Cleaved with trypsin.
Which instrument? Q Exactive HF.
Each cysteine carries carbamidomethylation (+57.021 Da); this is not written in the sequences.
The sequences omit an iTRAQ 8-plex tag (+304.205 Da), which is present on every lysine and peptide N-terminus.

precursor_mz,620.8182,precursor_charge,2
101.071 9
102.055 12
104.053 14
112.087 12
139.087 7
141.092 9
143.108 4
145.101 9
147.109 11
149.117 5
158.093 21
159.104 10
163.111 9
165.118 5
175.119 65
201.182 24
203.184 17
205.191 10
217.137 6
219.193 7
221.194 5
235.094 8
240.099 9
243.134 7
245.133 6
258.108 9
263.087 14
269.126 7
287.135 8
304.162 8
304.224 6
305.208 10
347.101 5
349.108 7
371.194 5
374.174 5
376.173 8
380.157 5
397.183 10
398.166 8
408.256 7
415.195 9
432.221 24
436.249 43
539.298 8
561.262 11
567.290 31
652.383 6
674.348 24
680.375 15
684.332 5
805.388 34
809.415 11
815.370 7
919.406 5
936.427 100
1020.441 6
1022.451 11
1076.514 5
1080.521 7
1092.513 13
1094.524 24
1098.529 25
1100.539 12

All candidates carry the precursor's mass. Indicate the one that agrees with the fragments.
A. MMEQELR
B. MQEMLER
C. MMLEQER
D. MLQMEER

Which one? C, MMLEQER. Series b and y, matched ions: 5 for A, 4 for B, 10 for C and 4 for D.

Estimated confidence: very strong, 99%
Peak annotations: 101.071 (immonium Q); 102.055 (immonium E); 104.053 (immonium M); 112.087 (immonium R-NH3); 158.093 (y1-NH3+); 175.119 (y1+); 287.135 (y2-NH3+); 304.162 (y2+); 371.194 (internal LEQ); 374.174 (internal MLE); 408.256 (a1+); 415.195 (y3-NH3+); 432.221 (y3+); 436.249 (b1+); 539.298 (a2+); 561.262 (y4+); 567.290 (b2+); 652.383 (a3+); 674.348 (y5+); 680.375 (b3+); 805.388 (y6+); 809.415 (b4+)